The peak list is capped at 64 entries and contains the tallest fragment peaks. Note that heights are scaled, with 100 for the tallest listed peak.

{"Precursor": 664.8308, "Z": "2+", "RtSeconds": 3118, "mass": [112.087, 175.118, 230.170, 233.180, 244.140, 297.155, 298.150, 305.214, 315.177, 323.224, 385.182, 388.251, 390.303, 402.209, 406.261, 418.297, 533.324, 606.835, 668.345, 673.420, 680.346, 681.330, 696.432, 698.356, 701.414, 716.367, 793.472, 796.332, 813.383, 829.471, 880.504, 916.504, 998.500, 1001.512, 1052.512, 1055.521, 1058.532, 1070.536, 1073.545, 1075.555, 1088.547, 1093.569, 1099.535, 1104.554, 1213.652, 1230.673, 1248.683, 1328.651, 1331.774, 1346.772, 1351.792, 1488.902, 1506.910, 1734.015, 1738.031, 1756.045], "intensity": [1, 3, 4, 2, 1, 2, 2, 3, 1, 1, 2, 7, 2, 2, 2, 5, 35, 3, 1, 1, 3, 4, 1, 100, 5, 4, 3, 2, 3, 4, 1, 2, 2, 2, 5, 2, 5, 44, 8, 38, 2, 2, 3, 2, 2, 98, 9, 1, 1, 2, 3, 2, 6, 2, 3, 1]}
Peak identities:
- y1, 175.118
- y7, 796.332
- b1, 418.297
- b2, 533.324
- b4, 701.414
- b5, 829.471
- b6, 916.504
- y2-H3PO4, 244.140
- y3-H3PO4, 315.177
- y4-H3PO4, 402.209
- y7-H3PO4, 698.356
- y8-H3PO4, 813.383
- a1, 390.303
- a4, 673.420
- p, 1328.651
- int PAQ, 297.155
- imm. R-NH3, 112.087
- whole tag, 305.214
Peptide: (tmtpro)-LDPAQSAS(ph)R - 0.99
Modifications: a TMTpro tag on the N-terminus and phosphorylation on S8
Monoisotopic mass: 1327.6458 Da
Share of listed intensity explained: 38%
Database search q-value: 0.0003
Stretches of unproven order: P3-A4, A7-S8

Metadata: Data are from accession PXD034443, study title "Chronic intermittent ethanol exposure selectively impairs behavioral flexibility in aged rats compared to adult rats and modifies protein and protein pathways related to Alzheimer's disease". Sample: Rattus norvegicus. Experimental condition: material: hippocampus; time: aged (70 weeks old at start); extract: phosphopeptide enrichment; tmt mix: ethanol gavage and water gavage rats; fraction: 5. The digestion used trypsin. Recorded on Q Exactive HF.